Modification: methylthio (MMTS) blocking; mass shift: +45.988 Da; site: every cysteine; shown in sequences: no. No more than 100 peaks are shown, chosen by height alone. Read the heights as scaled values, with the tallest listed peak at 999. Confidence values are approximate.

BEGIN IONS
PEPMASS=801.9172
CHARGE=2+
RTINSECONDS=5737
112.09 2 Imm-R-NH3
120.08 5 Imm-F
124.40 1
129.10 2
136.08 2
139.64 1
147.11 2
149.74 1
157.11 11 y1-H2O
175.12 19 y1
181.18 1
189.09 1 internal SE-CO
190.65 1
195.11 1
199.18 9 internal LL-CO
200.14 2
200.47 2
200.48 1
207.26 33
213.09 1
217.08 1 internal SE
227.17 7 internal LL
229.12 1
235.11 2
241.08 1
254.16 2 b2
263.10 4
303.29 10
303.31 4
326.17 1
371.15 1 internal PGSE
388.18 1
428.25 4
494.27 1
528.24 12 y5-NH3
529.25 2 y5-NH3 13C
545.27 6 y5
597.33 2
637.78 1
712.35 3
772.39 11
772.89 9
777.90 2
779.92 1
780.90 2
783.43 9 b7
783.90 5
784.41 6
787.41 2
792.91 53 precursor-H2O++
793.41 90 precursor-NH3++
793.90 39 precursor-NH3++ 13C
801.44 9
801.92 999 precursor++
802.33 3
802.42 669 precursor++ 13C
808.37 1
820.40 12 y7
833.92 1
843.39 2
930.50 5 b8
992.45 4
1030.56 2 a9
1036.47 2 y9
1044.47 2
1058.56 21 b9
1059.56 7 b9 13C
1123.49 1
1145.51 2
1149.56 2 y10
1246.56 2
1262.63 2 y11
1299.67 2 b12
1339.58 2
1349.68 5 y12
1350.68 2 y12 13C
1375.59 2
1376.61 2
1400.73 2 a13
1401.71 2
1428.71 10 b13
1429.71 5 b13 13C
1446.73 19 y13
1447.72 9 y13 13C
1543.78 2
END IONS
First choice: RPSLLSEFQPGSER
ID confidence: 99%
PTMs: none | Error: +2.3 ppm | Explained intensity: 93% | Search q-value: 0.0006 | Protein match: Nuclear receptor corepressor 2 (Ncor2, Q9WU42) | Organism: Mus musculus | Measured neutral mass: 1601.820 Da | Stretches of unproven order: S6-E7, P10-S12

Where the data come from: The origin of the sample is Mus musculus. Anti-FLAG M2 co-immunoprecipitation from nuclear extracts of Tbl1x-3xFlag trophoblast stem cells; on-bead trypsin/LysC digestion; nano RSLC coupled to Orbitrap Fusion Lumos or Q Exactive HF. Conditions of this sample: strain: TSGFP trophoblast stem cell line; material: trophoblast stem cells; genotype: Tbl1x-3xFlag overexpression; treatment: PD0325901; dose: 3 µM; extract: anti-FLAG co-immunoprecipitation of nuclear extract, on-bead digest; method: Q Exactive HF. Enzymatic digestion was performed using trypsin. The peptide ions were fragmented by HCD.